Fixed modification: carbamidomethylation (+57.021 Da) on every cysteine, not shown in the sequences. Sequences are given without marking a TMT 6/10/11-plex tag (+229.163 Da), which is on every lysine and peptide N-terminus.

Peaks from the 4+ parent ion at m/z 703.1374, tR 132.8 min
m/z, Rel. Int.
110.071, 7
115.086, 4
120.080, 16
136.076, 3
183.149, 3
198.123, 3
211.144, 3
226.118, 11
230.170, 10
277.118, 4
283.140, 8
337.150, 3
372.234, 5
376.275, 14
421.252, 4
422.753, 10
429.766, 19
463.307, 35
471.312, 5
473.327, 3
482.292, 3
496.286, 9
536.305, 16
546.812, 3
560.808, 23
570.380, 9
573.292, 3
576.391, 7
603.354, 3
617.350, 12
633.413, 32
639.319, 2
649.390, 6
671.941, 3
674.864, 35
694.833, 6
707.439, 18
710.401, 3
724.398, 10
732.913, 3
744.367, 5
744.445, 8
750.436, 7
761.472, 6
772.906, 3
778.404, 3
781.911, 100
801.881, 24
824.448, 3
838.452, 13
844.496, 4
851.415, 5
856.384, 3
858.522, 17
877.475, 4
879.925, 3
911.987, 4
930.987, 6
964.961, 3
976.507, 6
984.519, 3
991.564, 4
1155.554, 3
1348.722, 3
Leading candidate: QLVHHFEIDVDIFEPQGISK
Estimated confidence: 98%
Calculated monoisotopic mass: 2808.5216 Da; Matched intensity: 77%; Neutral mass: 2808.520 Da
Explained peaks: 376.275 = y(1), 463.307 = y(2), 576.391 = y(3), 633.413 = y(4), 761.472 = y(5), 858.522 = y(6), 429.766 = y(6)²⁺, 471.312 = b(2), 570.380 = b(3), 707.439 = b(4), 844.496 = b(5), 422.753 = b(5)²⁺, 991.564 = b(6), 496.286 = b(6)²⁺, 560.808 = b(7)²⁺, 617.350 = b(8)²⁺, 1348.722 = b(9), 674.864 = b(9)²⁺, 724.398 = b(10)²⁺, 781.911 = b(11)²⁺, 838.452 = b(12)²⁺, 911.987 = b(13)²⁺, 976.507 = b(14)²⁺, 744.445 = y(5)-NH3, 372.234 = y(5)-H2O²⁺, 421.252 = y(6)-NH3²⁺, 772.906 = b(11)-H2O²⁺, 198.123 = internal PQ-CO, 226.118 = internal PQ, 277.118 = internal FE, 283.140 = internal PQG, 110.071 = imm H, 120.080 = imm F, 230.170 = cleaved tag

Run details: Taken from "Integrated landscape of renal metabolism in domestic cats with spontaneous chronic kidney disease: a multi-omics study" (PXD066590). The sample was prepared from Felis catus. Experimental condition: material: kidney medulla. Cleaved with trypsin. Instrument | Orbitrap Fusion Lumos.